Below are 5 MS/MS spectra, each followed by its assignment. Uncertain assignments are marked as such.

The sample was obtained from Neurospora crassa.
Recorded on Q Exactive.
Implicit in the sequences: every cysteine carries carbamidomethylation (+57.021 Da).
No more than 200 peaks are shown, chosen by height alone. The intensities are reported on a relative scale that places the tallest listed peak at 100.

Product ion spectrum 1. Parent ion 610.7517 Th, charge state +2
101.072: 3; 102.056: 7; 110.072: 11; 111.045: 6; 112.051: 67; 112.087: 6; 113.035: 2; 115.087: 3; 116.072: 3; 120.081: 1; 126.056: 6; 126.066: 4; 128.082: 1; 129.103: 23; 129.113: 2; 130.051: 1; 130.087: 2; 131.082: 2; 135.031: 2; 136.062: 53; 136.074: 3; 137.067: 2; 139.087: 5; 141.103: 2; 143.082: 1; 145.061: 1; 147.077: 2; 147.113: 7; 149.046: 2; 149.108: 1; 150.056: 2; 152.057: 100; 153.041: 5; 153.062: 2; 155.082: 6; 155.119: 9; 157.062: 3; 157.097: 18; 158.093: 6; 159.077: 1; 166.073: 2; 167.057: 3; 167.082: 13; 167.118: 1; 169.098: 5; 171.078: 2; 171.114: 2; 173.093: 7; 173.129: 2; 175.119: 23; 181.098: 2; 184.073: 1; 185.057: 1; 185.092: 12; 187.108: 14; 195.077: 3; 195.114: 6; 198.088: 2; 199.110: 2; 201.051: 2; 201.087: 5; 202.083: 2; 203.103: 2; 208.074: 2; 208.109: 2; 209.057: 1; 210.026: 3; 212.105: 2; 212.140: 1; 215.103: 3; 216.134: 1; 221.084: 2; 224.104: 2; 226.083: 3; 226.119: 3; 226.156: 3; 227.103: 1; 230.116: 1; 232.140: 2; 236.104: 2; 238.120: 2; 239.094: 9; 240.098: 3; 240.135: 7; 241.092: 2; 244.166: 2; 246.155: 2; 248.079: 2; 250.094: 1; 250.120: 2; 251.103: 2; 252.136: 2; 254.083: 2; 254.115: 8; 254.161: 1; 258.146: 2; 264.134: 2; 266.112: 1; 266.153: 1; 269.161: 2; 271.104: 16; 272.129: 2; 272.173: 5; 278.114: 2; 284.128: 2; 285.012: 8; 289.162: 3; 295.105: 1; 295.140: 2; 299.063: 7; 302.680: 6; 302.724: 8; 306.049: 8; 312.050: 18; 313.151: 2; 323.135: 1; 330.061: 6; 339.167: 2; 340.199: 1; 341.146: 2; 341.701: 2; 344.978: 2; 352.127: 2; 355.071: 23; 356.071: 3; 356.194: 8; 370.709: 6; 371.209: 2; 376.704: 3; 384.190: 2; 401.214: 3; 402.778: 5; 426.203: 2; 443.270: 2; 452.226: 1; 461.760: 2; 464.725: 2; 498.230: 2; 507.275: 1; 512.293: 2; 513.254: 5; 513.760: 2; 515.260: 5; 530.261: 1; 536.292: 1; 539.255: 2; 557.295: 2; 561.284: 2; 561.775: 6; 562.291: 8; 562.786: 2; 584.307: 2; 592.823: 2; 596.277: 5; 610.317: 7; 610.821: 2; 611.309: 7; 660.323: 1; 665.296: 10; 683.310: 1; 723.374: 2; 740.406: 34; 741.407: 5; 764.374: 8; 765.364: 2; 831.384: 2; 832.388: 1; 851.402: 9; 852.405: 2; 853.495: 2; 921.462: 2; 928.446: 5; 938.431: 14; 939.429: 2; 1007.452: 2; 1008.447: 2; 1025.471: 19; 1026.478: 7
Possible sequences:
1. PSSSVS(ph)GSYGGR, probability 0.90
2. PSSS(ph)VSGSYGGR, probability 0.05
Mods: phosphorylation on S6; Molecular formula: C46H74N15O22P; Calculated monoisotopic mass: 1219.4870 Da; Error: +1.5 ppm; Bond coverage: 7 of 11; Measured neutral mass: 1219.489 Da
Fragment matches (top candidate): 112.087 (imm(R-NH3)) | 129.113 (imm(R)) | 136.074 (imm(Y)) | 157.097 (a2+) | 158.093 (y1-NH3+) | 167.082 (b2-H2O+) | 175.119 (y1+) | 185.092 (b2+) | 232.140 (y2+) | 254.115 (b3-H2O+) | 278.114 (int(YGG)) | 289.162 (y3+) | 341.146 (b4-H2O+) | 426.203 (y9-H3PO4++) | 452.226 (y4+) | 539.255 (y5+) | 596.277 (y6+) | 665.296 (y7-H3PO4+) | 764.374 (y8-H3PO4+) | 851.402 (y9-H3PO4+) | 852.405 (y9-H3PO4+ iso1) | 938.431 (y10-H3PO4+) | 939.429 (y10-H3PO4+ iso1) | 1025.471 (y11-H3PO4+) | 1026.478 (y11-H3PO4+ iso1)

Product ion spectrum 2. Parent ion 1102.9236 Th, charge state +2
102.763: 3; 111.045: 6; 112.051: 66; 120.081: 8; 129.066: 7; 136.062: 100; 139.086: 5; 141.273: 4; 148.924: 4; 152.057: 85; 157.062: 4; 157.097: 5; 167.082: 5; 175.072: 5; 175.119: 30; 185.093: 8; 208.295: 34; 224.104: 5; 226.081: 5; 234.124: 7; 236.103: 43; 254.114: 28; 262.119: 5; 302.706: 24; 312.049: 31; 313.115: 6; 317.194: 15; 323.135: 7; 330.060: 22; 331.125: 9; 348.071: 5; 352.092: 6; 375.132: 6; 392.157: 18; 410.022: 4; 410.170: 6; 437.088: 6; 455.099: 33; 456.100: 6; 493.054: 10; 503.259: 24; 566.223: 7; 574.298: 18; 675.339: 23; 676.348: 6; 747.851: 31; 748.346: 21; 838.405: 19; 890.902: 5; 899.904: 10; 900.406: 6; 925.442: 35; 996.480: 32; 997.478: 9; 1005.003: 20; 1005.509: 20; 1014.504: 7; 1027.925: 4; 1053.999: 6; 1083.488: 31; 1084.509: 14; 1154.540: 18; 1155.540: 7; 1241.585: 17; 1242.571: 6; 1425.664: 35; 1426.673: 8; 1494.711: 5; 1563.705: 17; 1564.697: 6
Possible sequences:
1. SSSS(ph)PSS(ph)PSSASASYTAGEAAR, probability 0.60
2. SSS(ph)SPSS(ph)PSSASASYTAGEAAR, probability 0.15
3. SS(ph)SSPSS(ph)PSSASASYTAGEAAR, probability 0.05
4. SSSSPS(ph)S(ph)PSSASASYTAGEAAR, probability 0.05
Measured neutral mass: 2203.833 Da
Fragment matches (top candidate): 157.062 (b2-H2O+) | 175.072 (b2+) | 175.119 (y1+) | 317.194 (y3+) | 331.125 (b4-H3PO4+) | 352.092 (int(SS(ph)P)) | 503.259 (y5+) | 574.298 (y6+) | 675.339 (y7+) | 676.348 (y7+ iso1) | 747.851 (y16-H3PO4++) | 748.346 (y16-H3PO4++ iso1) | 838.405 (y8+) | 925.442 (y9+) | 996.480 (y10+) | 997.478 (y10+ iso1) | 1154.540 (y12+) | 1155.540 (y12+ iso1) | 1241.585 (y13+) | 1242.571 (y13+ iso1) | 1425.664 (y15+) | 1426.673 (y15+ iso1)

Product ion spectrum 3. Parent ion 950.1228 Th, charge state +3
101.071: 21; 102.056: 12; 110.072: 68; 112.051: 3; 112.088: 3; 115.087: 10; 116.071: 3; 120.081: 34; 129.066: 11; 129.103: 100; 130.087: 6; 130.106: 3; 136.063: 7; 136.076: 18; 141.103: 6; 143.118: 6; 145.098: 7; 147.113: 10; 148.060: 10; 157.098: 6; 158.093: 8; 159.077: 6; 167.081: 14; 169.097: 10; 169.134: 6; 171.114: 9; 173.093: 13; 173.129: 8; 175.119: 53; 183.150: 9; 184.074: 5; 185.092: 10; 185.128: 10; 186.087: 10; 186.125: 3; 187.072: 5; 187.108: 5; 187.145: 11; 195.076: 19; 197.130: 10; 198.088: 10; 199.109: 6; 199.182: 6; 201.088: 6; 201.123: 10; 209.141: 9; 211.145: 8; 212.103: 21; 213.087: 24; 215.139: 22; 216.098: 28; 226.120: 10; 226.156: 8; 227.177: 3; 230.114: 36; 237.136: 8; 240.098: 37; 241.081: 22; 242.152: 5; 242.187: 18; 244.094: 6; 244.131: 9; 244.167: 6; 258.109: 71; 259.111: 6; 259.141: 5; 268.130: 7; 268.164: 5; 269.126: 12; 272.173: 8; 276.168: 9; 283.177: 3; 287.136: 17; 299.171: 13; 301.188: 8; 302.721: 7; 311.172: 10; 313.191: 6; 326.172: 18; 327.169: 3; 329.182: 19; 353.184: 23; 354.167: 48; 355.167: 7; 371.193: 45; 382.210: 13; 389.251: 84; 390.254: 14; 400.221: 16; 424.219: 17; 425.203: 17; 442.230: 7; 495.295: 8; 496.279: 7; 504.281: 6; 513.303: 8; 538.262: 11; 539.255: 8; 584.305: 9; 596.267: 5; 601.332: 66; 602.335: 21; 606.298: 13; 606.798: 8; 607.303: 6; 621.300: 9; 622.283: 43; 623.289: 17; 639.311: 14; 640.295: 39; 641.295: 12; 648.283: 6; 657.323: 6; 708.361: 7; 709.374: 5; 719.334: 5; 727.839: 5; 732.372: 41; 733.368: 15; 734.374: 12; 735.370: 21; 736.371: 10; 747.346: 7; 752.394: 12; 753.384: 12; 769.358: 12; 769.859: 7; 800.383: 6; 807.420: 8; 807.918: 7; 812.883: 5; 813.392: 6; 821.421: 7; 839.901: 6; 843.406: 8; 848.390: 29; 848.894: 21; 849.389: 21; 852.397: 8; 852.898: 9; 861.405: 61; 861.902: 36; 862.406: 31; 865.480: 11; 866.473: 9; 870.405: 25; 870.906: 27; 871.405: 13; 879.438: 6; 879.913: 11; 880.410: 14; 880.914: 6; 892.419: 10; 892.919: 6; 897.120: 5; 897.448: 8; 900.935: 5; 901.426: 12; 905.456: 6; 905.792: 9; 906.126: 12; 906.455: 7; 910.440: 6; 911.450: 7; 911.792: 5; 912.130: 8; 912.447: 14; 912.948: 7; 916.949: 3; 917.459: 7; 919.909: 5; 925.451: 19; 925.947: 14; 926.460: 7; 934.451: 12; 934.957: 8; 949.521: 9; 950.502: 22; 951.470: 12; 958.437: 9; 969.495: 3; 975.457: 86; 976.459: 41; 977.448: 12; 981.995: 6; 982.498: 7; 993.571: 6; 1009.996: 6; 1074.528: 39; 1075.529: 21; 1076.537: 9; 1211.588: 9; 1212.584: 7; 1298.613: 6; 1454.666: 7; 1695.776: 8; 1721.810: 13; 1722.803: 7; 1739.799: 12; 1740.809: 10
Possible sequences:
1. QELANTLLKPSTSS(ph)SHVNEMPDLTR, probability 0.25
2. QELANTLLKPS(ph)TSSSHVNEMPDLTR, probability 0.20
3. QELANTLLKPSTS(ph)SSHVNEMPDLTR, probability 0.20
4. QELANTLLKPSTSSS(ph)HVNEMPDLTR, probability 0.20
Measured neutral mass: 2847.347 Da
Fragment matches (top candidate): 101.071 (a1+) | 102.056 (imm(E)) | 110.072 (imm(H)) | 112.088 (imm(R-NH3)) | 157.098 (int(PS-CO)) | 158.093 (y1-NH3+) | 167.081 (int(PS-H2O)) | 175.119 (y1+) | 185.092 (int(PS)) | 185.128 (int(LA)) | 186.087 (int(AN)) | 186.125 (y3-H2O++) | 187.145 (int(TL-CO)) | 197.130 (int(TL-H2O)) | 198.088 (int(NT-H2O)) | 199.182 (int(LL-CO)) | 209.141 (int(HV-CO)) | 213.087 (int(PD)) | 215.139 (int(TL)) | 216.098 (int(NT)) | 226.156 (int(KP)) | 227.177 (int(LL)) | 230.114 (a2+) | 237.136 (int(HV)) | 240.098 (b2-H2O+) | 241.081 (b2-NH3+) | 242.187 (int(LK)) | 244.094 (int(NE)) | 244.131 (y4-NH3++) | 258.109 (b2+) | 259.111 (b2+ iso1) | 259.141 (y2-NH3+) | 269.126 (int(ANT-H2O)) | 276.168 (y2+) | 287.136 (int(ANT)) | 299.171 (int(LAN)) | 311.172 (int(NTL-H2O)) | 313.191 (int(KPS)) | 326.172 (int(PDL)) | 329.182 (int(NTL)) | 353.184 (b3-H2O+) | 354.167 (b3-NH3+) | 355.167 (b3-NH3+ iso1) | 371.193 (b3+) | 389.251 (y3+) | 390.254 (y3+ iso1) | 400.221 (int(LANT)) | 424.219 (b4-H2O+) | 425.203 (b4-NH3+) | 442.230 (b4+) | 504.281 (y4+) | 538.262 (b5-H2O+) | 584.305 (y5-NH3+) | 601.332 (y5+) | 602.335 (y5+ iso1) | 606.298 (y10++) | 606.798 (y10++ iso1) | 607.303 (y10++ iso2) | 639.311 (b6-H2O+) | 640.295 (b6-NH3+) | 641.295 (b6-NH3+ iso1) | 657.323 (b6+) | 727.839 (y13-H3PO4++) | 732.372 (y6+) | 733.368 (y6+ iso1) | 734.374 (y6+ iso2) | 752.394 (b7-H2O+) | 753.384 (b7-NH3+) | 843.406 (y7-H2O+) | 865.480 (b8-H2O+) | 866.473 (b8-H2O+ iso1) | 870.405 (y16-H3PO4++) | 870.906 (y16-H3PO4++ iso1) | 871.405 (y16-H3PO4++ iso2) | 917.459 (precursor-H3PO4+++) | 934.451 (y17-H3PO4++) | 934.957 (y17-H3PO4++ iso1) | 958.437 (y8-NH3+) | 975.457 (y8+) | 976.459 (y8+ iso1) | 977.448 (y8+ iso2) | 993.571 (b9-H2O+) | 1074.528 (y9+) | 1075.529 (y9+ iso1) | 1076.537 (y9+ iso2) | 1211.588 (y10+) | 1212.584 (y10+ iso1) | 1298.613 (y11+) | 1454.666 (y13-H3PO4+) | 1739.799 (y16-H3PO4+) | 1740.809 (y16-H3PO4+ iso1)

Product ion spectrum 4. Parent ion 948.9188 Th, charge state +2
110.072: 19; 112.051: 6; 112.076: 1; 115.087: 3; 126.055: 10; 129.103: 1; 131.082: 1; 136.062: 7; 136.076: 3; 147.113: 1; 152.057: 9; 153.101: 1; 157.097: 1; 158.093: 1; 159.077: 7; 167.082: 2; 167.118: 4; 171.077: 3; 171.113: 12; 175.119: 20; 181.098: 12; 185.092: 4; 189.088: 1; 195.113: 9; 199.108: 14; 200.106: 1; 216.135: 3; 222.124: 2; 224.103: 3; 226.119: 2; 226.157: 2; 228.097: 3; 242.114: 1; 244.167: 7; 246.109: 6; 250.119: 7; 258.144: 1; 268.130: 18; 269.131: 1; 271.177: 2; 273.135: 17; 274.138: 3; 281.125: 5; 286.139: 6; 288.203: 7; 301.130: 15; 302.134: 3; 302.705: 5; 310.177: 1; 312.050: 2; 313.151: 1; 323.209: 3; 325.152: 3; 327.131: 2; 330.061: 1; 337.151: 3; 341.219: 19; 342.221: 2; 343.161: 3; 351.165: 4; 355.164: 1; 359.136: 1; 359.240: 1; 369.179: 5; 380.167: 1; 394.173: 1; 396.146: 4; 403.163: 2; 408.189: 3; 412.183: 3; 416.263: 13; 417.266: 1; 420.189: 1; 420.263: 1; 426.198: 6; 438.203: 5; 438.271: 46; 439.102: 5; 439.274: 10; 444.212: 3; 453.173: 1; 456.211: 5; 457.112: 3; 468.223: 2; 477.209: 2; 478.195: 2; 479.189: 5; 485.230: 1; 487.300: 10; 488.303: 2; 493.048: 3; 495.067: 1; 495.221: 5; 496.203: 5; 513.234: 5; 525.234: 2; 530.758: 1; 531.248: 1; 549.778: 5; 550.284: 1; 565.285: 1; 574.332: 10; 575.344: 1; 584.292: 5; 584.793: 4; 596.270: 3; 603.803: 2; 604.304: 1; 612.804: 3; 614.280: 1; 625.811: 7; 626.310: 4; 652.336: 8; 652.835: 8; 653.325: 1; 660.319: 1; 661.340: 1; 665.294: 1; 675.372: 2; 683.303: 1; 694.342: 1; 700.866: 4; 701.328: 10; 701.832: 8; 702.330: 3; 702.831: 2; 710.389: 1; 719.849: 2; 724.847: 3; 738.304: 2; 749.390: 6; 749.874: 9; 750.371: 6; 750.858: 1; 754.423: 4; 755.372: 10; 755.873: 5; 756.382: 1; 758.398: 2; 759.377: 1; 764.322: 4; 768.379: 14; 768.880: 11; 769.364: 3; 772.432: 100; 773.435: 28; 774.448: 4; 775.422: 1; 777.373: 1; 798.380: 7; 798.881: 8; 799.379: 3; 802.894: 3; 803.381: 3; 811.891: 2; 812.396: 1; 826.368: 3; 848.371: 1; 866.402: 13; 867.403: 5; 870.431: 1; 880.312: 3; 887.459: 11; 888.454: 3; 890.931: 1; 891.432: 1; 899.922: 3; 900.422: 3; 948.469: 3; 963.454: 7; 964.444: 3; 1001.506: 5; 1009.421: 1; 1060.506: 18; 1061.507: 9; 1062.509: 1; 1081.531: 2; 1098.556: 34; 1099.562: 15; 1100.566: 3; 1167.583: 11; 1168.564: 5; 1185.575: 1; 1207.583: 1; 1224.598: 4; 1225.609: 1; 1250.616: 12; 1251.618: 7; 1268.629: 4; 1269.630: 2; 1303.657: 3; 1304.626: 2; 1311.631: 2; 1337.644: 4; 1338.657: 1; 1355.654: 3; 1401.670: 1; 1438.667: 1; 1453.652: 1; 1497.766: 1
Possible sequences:
1. TGSPTSTS(ph)PNDPTSAGAIR, probability 0.95
Mods: phosphorylation on S8; Molecular formula: C73H122N23O34P; Calculated monoisotopic mass: 1895.8262 Da; Error: -1.7 ppm; Bond coverage: 14 of 18; Measured neutral mass: 1895.823 Da
Fragment matches: 131.082 (a2+) | 158.093 (y1-NH3+) | 159.077 (b2+) | 175.119 (y1+) | 200.106 (int(AGA)) | 224.103 (int(GSP-H2O)) | 228.097 (b3-H2O+) | 242.114 (int(GSP)) | 246.109 (b3+) | 268.130 (int(SPT-H2O)) | 269.131 (int(SPT-H2O) iso1) | 271.177 (y2-NH3+) | 286.139 (int(SPT)) | 288.203 (y2+) | 325.152 (b4-H2O+) | 327.131 (int(PND)) | 343.161 (b4+) | 359.240 (y3+) | 416.263 (y4+) | 417.266 (y4+ iso1) | 426.198 (b5-H2O+) | 444.212 (b5+) | 485.230 (int(PTSAGA)) | 487.300 (y5+) | 488.303 (y5+ iso1) | 513.234 (b6-H2O+) | 525.234 (int(PNDPT)) | 549.778 (y11++) | 550.284 (y11++ iso1) | 574.332 (y6+) | 575.344 (y6+ iso1) | 584.292 (y12-H3PO4++) | 584.793 (y12-H3PO4++ iso1) | 614.280 (b7-H2O+) | 754.423 (y8-H2O+) | 772.432 (y8+) | 773.435 (y8+ iso1) | 774.448 (y8+ iso2) | 826.368 (y16++) | 870.431 (y9-NH3+) | 887.459 (y9+) | 888.454 (y9+ iso1) | 1001.506 (y10+) | 1081.531 (y11-NH3+) | 1098.556 (y11+) | 1099.562 (y11+ iso1) | 1100.566 (y11+ iso2) | 1167.583 (y12-H3PO4+) | 1268.629 (y13-H3PO4+) | 1269.630 (y13-H3PO4+ iso1) | 1355.654 (y14-H3PO4+)

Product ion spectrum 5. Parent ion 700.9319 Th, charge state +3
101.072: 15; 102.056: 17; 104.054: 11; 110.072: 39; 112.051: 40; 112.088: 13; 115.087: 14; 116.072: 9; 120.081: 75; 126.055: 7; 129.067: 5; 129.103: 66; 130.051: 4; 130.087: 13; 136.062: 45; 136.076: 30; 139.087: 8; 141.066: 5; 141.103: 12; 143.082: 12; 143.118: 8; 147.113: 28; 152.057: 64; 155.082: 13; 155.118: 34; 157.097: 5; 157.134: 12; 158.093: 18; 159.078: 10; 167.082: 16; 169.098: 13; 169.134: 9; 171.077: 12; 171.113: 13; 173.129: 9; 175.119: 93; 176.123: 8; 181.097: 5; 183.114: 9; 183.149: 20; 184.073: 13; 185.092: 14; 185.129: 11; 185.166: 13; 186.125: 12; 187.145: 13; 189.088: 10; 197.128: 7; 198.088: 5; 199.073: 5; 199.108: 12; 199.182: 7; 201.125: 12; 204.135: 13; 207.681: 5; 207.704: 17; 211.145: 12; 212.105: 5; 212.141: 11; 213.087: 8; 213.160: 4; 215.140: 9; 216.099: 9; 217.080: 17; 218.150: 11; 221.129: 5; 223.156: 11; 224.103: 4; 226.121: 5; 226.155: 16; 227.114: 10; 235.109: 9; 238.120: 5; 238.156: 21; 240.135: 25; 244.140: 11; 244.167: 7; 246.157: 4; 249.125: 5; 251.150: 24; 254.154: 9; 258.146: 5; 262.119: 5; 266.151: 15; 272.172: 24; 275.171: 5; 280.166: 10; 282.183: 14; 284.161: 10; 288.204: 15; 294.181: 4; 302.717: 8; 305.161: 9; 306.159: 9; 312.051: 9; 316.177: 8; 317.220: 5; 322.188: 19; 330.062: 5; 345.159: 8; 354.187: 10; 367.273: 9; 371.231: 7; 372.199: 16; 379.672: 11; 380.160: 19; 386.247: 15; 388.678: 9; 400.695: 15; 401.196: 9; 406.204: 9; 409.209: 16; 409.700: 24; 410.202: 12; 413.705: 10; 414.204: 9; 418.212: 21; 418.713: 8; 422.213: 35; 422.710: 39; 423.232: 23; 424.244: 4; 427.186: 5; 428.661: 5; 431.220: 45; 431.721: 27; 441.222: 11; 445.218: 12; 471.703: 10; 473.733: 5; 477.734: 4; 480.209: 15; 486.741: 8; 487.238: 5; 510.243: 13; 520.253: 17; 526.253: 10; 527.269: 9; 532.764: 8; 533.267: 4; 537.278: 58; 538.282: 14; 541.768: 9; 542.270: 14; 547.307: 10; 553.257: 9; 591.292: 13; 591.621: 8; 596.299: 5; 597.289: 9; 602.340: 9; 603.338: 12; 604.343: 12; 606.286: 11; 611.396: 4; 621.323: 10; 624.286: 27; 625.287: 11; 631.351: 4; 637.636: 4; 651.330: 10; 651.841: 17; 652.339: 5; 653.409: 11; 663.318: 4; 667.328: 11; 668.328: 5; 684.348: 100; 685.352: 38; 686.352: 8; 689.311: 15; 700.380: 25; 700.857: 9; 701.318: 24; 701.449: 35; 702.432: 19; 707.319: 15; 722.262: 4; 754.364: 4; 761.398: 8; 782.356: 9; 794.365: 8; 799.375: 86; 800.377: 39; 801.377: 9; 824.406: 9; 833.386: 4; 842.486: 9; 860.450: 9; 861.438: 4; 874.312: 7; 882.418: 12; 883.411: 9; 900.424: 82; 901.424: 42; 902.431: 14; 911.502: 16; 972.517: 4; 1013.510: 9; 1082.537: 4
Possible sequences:
1. SRQS(ph)SNT(ph)S(ph)LTDFNTFR, probability 0.40
2. SRQS(ph)S(ph)NTS(ph)LTDFNTFR, probability 0.30
3. SRQS(ph)S(ph)NT(ph)SLTDFNTFR, probability 0.15
4. SRQSS(ph)NT(ph)S(ph)LTDFNTFR, probability 0.15
Measured neutral mass: 2099.774 Da
Fragment matches (top candidate): 101.072 (imm(Q)) | 112.088 (imm(R-NH3)) | 120.081 (imm(F)) | 158.093 (y1-NH3+) | 175.119 (y1+) | 176.123 (y1+ iso1) | 227.114 (b2-NH3+) | 244.140 (b2+) | 305.161 (y2-NH3+) | 322.188 (y2+) | 354.187 (b3-H2O+) | 372.199 (b3+) | 423.232 (y3+) | 441.222 (b4-H3PO4+) | 510.243 (int(FNTF)) | 520.253 (y4-NH3+) | 537.278 (y4+) | 538.282 (y4+ iso1) | 541.768 (y9-H3PO4++) | 684.348 (y5+) | 685.352 (y5+ iso1) | 686.352 (y5+ iso2) | 722.262 (b6-H2O+) | 782.356 (y6-NH3+) | 799.375 (y6+) | 800.377 (y6+ iso1) | 801.377 (y6+ iso2) | 882.418 (y7-H2O+) | 883.411 (y7-H2O+ iso1) | 900.424 (y7+) | 901.424 (y7+ iso1) | 902.431 (y7+ iso2) | 1013.510 (y8+) | 1082.537 (y9-H3PO4+)